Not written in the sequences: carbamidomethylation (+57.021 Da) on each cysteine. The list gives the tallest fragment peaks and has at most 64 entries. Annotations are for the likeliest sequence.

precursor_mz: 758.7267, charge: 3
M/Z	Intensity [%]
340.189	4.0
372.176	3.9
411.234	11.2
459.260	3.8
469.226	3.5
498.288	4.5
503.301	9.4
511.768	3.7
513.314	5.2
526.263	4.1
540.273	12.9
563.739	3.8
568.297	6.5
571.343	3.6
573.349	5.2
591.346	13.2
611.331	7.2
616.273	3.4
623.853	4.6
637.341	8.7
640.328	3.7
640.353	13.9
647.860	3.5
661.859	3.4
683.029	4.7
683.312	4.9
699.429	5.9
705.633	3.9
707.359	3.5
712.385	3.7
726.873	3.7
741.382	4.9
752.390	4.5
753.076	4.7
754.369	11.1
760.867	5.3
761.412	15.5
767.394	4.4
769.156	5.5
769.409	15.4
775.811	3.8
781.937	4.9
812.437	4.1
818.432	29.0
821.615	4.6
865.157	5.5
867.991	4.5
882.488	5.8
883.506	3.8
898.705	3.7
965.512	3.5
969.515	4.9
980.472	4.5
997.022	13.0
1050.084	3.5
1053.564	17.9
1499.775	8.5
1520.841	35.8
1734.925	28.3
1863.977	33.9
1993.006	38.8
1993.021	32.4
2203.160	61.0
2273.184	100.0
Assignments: int(PLE) 340.189, b4 411.234, y8++ 498.288, y4 503.301, b5 540.273, y5 640.353, y11++ 647.860, y12++ 712.385, y13-NH3++ 752.390, b7 754.369, y6 769.409, y14++ 818.432, y7 882.488, b9 980.472, y17++ 997.022, y18++ 1053.564, y13 1520.841, y15 1734.925, y16 1863.977, y17 1993.006, y19 2203.160
Leading candidate: APLEEVDPEIADIIEHEKAR (confidence 0.99)
Modifications: none
Formula: C99H160N26O35
Calculated monoisotopic mass: 2273.1539 Da
Precursor mass error: +1.9 ppm
Backbone bonds with an ion: 14 of 19
Observed mass: 2273.158 Da
Specificity: one end was not made by the enzyme

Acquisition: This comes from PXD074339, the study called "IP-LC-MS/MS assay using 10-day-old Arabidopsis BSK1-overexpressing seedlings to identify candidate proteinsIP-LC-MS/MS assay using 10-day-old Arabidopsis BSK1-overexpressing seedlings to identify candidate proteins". Species sampled: Arabidopsis thaliana. Sample details: material: seedlings; time: 10 days; extract: anti-GFP immunoprecipitation. Proteins were subjected to digestion with trypsin. Fragmentation by CID; spectra measured on timsTOF Pro.